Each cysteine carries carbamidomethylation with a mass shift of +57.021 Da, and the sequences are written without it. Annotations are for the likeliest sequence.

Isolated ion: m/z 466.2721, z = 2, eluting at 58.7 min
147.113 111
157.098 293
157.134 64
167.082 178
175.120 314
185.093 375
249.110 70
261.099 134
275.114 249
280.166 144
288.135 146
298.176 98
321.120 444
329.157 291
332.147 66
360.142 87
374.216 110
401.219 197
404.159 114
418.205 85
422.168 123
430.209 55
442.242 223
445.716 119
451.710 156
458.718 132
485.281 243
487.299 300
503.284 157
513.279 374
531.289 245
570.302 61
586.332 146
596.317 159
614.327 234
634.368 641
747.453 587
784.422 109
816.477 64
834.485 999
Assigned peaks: 834.485 y7 | 634.368 y5 | 747.453 y6 | 185.093 b2 | 175.120 y1 | 487.299 y4 | 157.098 a2 | 167.082 b2-18 | 280.166 b3-18 | 374.216 y3 | 298.176 b3 | 816.477 y7-18
Candidate sequences: {"PSLFLQAR": 0.90}
Molecular formula: C43H70N12O11; Precursor mass error: +1.0 ppm; Share of listed intensity explained: 47%

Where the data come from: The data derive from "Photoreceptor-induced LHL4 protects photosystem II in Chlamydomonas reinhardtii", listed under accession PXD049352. The origin of the sample is Chlamydomonas reinhardtii. enzyme=trypsin. These spectra were measured on Orbitrap Exploris 480.